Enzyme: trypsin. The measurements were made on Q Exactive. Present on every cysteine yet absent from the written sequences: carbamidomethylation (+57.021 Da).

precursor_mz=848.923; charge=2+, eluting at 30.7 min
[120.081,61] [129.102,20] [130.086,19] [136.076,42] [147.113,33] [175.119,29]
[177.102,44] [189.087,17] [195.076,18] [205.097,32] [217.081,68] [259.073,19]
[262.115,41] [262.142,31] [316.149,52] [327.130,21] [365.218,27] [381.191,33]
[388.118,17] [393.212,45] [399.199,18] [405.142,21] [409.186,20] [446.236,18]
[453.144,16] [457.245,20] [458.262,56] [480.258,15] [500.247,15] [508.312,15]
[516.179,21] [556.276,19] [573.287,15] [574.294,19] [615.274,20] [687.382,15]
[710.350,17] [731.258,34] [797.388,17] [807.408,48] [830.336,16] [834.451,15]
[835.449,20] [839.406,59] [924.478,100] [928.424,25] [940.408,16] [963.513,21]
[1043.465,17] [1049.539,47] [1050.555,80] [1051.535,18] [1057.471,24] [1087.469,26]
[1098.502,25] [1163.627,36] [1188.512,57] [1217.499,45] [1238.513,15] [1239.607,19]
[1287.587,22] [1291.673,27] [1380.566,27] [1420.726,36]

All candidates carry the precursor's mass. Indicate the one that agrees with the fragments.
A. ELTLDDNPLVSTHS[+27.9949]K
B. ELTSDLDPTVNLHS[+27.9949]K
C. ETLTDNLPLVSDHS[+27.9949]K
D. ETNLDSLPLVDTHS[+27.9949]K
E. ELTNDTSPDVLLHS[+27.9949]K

Answer: D
b and y ions that find a matching peak: 4 for A, 3 for B, 3 for C, 6 for D and 4 for E.

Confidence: fairly high, 90%
What each peak is: 147.113 y1 | 262.142 y2 | 399.199 y3 | 500.247 y4 | 615.274 y5 | 924.478 y8 | 129.102 y1-H2O | 130.086 y1-NH3 | 381.191 y3-H2O | 327.130 b3-H2O